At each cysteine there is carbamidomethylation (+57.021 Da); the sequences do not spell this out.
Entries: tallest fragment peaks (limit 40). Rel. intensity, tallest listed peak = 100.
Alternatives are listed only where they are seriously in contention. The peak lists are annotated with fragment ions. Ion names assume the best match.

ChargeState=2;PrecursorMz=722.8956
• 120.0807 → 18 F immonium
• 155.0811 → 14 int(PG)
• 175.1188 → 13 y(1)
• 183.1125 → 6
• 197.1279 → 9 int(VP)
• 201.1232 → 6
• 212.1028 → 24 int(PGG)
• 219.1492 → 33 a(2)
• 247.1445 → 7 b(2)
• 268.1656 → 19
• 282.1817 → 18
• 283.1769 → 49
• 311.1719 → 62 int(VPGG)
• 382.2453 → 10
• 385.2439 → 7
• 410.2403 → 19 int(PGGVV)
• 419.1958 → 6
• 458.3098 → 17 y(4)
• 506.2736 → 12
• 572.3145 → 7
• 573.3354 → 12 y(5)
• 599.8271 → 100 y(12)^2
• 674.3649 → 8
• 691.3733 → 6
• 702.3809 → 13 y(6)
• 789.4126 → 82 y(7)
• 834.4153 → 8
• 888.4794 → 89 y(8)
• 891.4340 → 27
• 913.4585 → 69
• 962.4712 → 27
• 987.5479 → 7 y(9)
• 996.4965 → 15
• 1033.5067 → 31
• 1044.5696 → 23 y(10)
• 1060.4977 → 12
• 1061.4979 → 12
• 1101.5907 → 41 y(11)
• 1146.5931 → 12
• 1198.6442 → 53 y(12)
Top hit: FVPGGVVSEDVLAR (0.99)
PTMs: none
Elemental formula: C65H105N17O20
Intensity explained: 63%
Cleavages seen: 10 of 13
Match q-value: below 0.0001
Protein's organism: Mycobacterium tuberculosis
Observed mass: 1443.777 Da
Looks chimeric with: VTVIAAGFDVSGPGR, charge 2, m/z 723.39; its peaks: b(2) 201.1232, y(6) 572.3145, y(8) 834.4153, y(9) 891.4340, y(10) 962.4712, y(11) 1033.5067, y(12) 1146.5931

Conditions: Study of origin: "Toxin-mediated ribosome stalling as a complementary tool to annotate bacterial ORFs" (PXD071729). Sample: Mycobacterium tuberculosis H37Rv. The proteins were cleaved with trypsin. Run on Orbitrap Eclipse.